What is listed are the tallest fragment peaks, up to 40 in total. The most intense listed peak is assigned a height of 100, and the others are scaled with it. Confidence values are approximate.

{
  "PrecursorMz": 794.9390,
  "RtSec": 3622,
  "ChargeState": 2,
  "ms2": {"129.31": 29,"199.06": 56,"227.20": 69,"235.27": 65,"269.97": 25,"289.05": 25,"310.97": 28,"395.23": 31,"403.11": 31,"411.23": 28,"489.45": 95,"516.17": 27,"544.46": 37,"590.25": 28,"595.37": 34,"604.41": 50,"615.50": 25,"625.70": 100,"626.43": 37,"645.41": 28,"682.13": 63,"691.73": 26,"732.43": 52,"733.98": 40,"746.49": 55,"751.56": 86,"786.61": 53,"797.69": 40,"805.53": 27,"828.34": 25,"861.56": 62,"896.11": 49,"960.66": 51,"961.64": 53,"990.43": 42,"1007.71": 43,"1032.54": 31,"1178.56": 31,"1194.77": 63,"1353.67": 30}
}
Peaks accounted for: a2 at 199.06, b2 at 227.20, b4 at 411.23, y5 at 489.45, y10 2+ at 516.17, y11 2+ at 590.25, y6 at 604.41, y12 2+ at 625.70, y13 2+ at 682.13, y7 at 732.43, y8 at 861.56, y9 at 960.66, y11 at 1178.56
Peptide call: LLLAFAVEKDGEAGR
Certainty: 99%
Error: +0.9 ppm
Backbone bonds with an ion: 9 of 14
Order not fixed by the main ion series: G11-R15

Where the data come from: The sample derives from Methylorubrum extorquens PA1. The sample: strain: PA1; material: bacterial cells. Cleaved with trypsin. Instrument: Orbitrap Fusion; fragmentation: HCD. Fragment m/z values are accurate only to about 0.5.